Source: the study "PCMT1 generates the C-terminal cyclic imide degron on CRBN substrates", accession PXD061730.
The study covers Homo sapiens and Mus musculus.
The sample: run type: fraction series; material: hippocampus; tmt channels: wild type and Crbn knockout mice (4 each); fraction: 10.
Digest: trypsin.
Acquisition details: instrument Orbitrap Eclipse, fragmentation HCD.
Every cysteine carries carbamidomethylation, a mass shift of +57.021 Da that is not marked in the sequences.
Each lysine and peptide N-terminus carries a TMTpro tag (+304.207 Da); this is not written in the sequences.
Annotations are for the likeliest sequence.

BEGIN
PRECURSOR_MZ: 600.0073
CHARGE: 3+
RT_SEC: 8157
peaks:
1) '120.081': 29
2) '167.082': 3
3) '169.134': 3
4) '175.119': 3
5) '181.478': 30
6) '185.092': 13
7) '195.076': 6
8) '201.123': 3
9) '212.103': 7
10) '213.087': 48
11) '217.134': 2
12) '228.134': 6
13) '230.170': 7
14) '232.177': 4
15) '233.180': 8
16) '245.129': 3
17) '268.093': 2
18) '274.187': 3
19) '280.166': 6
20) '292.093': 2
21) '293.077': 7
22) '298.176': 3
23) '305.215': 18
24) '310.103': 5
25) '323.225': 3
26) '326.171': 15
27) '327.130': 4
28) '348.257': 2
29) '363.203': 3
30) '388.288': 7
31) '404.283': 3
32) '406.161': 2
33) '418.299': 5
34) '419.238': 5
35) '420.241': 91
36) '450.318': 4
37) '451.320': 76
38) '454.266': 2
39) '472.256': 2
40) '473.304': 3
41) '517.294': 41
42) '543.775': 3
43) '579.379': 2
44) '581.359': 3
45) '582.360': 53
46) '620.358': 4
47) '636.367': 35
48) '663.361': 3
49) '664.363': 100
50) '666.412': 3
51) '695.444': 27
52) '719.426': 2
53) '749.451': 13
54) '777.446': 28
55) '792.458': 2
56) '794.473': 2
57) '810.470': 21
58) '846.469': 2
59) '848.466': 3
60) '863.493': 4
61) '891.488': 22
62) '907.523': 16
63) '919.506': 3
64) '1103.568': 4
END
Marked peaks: 451.320 (y1 +K) | 582.360 (y2 +M) | 695.444 (y3 +L) | 810.470 (y4 +D) | 907.523 (y5 +P) | 454.266 (y5++) | 420.241 (b1 +D) | 517.294 (b2 +P) | 664.363 (b3 +F) | 777.446 (b4 +L) | 891.488 (b5 +N) | 1103.568 (b7 +PD) | 792.458 (y4-H2O) | 636.367 (a3) | 749.451 (a4) | 863.493 (a5) | 185.092 (int PD-CO) | 212.103 (int NP) | 213.087 (int PD) | 217.134 (int PF-CO) | 228.134 (int LN) | 245.129 (int PF) | 326.171 (int PDL) | 327.130 (int NPD) | 472.256 (int PFLN) | 120.081 (immonium F) | 305.215 (whole tag)
Peptide: DPFLNPDLMK - 99%
Chemical formula: C70[13C]14H134N14[15N]4O22S | Theoretical neutral mass: 1796.9992 Da | Bond coverage: 9 of 9 | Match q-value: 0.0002 | Measured neutral mass: 1797.000 Da | Residues whose order the peaks leave open: none